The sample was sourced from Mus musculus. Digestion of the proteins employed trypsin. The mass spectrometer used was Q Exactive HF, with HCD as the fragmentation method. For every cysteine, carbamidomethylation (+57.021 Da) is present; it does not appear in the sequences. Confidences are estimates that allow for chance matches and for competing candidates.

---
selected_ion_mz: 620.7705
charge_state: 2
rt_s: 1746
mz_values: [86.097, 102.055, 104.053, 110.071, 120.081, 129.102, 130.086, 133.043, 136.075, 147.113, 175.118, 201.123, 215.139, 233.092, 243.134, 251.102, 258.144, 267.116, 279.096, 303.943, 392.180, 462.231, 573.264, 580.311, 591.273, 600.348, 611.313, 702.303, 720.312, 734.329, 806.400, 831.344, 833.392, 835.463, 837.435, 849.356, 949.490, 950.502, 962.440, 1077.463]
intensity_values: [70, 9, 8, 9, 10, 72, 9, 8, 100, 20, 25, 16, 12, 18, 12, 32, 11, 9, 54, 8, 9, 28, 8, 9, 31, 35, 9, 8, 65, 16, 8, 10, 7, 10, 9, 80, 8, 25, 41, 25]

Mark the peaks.
y(1) 175.118
y(4) 462.231
y(5) 591.273
y(6) 720.312
y(7) 849.356
y(8) 962.440
y(9) 1077.463
b(2) 279.096
b(3) 392.180
y(5)-H2O 573.264
y(6)-H2O 702.303
y(7)-H2O 831.344
a(2) 251.102
IE-CO internal 215.139
IE internal 243.134
immonium L/I 86.097
immonium E 102.055
immonium Y 136.075

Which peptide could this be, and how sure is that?
YDIEEEGTER
ID confidence: 99%

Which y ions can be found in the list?
y1, y4, y5, y6, y7, y8 and y9.

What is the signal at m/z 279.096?
Peak m/z 279.096 -> b(2): the first 2 residues (YD), charge 1+.